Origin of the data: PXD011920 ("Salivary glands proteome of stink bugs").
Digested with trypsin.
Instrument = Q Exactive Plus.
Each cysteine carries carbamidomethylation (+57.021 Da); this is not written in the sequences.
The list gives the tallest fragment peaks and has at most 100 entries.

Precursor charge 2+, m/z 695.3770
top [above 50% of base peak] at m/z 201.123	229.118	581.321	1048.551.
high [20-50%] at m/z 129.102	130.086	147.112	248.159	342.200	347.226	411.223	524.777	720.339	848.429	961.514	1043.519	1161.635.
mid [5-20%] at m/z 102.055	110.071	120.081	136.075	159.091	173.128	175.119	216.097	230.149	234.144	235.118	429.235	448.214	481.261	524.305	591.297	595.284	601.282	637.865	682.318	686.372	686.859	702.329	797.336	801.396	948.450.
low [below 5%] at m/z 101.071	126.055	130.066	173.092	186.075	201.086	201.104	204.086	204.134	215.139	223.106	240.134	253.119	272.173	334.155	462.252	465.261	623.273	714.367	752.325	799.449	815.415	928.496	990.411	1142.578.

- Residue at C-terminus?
  The residue is lysine (K).

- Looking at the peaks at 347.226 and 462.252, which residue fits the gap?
  It works out to 115.026, which fits aspartate (D) (residue mass 115.027).

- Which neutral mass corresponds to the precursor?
  M = (m/z − 1.00728) × 2 = 1388.739 Da.

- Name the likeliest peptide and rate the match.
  {"DILSLKEEDVTK": "very high"}

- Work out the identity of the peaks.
  imm(E)	102.055
y1-H2O+	129.102
y1-NH3+	130.086
y1+	147.112
a2+	201.123
b2+	229.118
y2-H2O+	230.149
y2+	248.159
b3+	342.200
y3+	347.226
b4-H2O+	411.223
b4+	429.235
y4+	462.252
y8++	481.261
b5-H2O+	524.305
y9++	524.777
y10++	581.321
y5+	591.297
y11++	637.865
prec-H2O++	686.372
prec-NH3++	686.859
y6-H2O+	702.329
y6+	720.339
b7+	799.449
y7+	848.429
b8+	928.496
y8+	961.514
b9+	1043.519
y9+	1048.551
b10+	1142.578
y10+	1161.635